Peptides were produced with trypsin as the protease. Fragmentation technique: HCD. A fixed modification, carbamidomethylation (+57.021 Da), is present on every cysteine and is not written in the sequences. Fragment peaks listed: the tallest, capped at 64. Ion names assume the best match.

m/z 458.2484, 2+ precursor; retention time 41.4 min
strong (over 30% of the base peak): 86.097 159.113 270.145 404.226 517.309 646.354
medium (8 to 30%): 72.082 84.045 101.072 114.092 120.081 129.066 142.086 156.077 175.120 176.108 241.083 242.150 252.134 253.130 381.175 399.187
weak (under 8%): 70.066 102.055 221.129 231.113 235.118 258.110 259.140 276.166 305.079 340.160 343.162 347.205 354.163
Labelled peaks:
* 84.045 = Imm-E-H2O
* 86.097 = Imm-L/I
* 101.072 = Imm-Q
* 102.055 = Imm-E
* 114.092 = a1
* 129.066 = internal GA
* 142.086 = b1
* 175.120 = y1
* 242.150 = a2
* 252.134 = b2-H2O
* 258.110 = internal QE
* 259.140 = y2-NH3
* 270.145 = b2
* 276.166 = y2
* 347.205 = y3
* 381.175 = b3-H2O
* 399.187 = b3
* 404.226 = y4
* 517.309 = y5
* 646.354 = y6
Proposed peptide: [+27.9949]-LQELGATR, 0.90
Theoretical neutral mass: 914.4821 Da; Explained intensity: 74%; Measured neutral mass: 914.482 Da; Stretches of unproven order: none